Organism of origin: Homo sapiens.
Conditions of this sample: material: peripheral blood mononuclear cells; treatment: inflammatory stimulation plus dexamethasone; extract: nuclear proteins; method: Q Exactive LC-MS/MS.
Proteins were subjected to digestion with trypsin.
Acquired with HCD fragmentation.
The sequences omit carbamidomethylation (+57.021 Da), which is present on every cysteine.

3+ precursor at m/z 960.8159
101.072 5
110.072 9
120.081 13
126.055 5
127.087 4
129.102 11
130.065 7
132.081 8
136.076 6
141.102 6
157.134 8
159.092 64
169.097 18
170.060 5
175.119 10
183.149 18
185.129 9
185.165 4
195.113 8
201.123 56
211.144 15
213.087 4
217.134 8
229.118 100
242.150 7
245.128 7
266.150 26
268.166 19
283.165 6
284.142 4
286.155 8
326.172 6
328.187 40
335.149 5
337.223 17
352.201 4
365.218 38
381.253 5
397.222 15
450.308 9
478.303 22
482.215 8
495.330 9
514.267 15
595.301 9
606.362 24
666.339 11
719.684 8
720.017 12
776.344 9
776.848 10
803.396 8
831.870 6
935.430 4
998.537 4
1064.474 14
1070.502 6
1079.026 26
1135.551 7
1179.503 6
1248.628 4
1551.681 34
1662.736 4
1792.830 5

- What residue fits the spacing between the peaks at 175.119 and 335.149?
  Observed difference: 160.030. Matching residue: cysteine (C) with carbamidomethylation. Residue mass: 160.031.

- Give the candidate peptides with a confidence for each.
  DLVWPLPPAVLQPFQDTCHALFCR
Confidence in the match: 99%

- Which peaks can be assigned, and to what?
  {"175.119": "y1", "335.149": "y2", "482.215": "y3", "595.301": "y4", "666.339": "y5", "803.396": "y6", "1064.474": "y8", "1179.503": "y9", "1551.681": "y12", "776.344": "y12++", "1792.830": "y14", "1079.026": "y18++", "229.118": "b2", "328.187": "b3", "514.267": "b4", "1070.502": "y18-NH3++", "201.123": "a2", "141.102": "internal PA-CO", "157.134": "internal AL-CO", "169.097": "internal PA", "183.149": "internal PL-CO", "185.129": "internal AL", "195.113": "internal PP", "211.144": "internal PL", "217.134": "internal PF-CO", "242.150": "internal LQ", "245.128": "internal PF", "266.150": "internal PPA", "268.166": "internal PAV", "286.155": "internal VW", "365.218": "internal PPAV", "397.222": "internal WPL", "478.303": "internal PPAVL", "606.362": "internal PPAVLQ", "101.072": "imm(Q)", "110.072": "imm(H)", "120.081": "imm(F)", "159.092": "imm(W)", "776.848": "y12++ 13C"}

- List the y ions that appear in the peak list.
  y1, y2, y3, y4, y5, y6, y8, y9, y12, y14 and y18.

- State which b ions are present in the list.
  b2, b3 and b4.

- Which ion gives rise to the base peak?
  The ion observed at m/z 229.118 is b2. It represents the first 2 residues (DL), charge 1+.

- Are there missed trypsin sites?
  None.